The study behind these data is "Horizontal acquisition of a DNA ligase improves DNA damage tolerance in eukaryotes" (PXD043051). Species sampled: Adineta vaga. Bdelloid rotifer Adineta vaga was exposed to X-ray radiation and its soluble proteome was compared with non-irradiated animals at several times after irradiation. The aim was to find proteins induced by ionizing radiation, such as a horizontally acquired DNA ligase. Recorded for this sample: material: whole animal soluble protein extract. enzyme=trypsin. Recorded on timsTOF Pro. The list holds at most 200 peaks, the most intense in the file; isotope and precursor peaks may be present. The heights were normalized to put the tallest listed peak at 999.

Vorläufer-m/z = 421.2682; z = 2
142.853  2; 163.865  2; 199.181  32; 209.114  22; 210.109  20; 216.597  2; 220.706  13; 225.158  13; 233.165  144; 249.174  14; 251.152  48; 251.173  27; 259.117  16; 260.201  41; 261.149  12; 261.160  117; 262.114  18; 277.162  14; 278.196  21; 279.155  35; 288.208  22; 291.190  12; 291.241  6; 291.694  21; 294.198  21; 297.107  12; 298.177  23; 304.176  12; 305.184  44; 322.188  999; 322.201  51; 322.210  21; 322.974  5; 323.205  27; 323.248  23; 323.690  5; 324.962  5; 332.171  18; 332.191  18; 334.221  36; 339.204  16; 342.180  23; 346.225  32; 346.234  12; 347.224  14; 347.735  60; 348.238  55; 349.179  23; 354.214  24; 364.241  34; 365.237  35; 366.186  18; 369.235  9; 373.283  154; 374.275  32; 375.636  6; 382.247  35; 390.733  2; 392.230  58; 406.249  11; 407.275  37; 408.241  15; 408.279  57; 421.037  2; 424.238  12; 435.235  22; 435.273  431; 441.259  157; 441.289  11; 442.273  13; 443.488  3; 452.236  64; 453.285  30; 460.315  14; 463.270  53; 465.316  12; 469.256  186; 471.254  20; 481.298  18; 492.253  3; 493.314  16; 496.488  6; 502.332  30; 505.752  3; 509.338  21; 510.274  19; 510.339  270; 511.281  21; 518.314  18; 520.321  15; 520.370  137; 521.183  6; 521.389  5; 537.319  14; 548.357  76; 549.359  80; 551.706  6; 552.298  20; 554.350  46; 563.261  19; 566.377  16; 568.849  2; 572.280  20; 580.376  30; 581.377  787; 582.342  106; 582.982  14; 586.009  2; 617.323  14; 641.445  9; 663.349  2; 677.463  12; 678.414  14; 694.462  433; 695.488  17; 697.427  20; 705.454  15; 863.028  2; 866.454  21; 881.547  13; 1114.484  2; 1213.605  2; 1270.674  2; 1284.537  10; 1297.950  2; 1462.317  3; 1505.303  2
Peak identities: y2+ +LK at 260.20, y3+ +I at 373.28, y4+ +H at 510.34, y5+ +A at 581.38, y5++ at 291.19, y6+ +L at 694.46, y6++ at 347.74, b2+ +FL at 261.16, b4+ +AH at 469.26, b5+ +I at 582.34, y4-NH3+ at 493.31, a2+ at 233.17, a4+ at 441.26, int(LAH) at 322.19, int(LAHI) at 435.27, y6++ 13C at 348.24
Interpretation: FLAHILK (prob. 98%)
Theoretical neutral mass: 840.5222 Da | Intensity explained: 64% | Backbone bonds with an ion: 5 of 6 | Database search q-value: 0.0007 | Precursor neutral mass: 840.522 Da | Order not fixed by the main ion series: L6-K7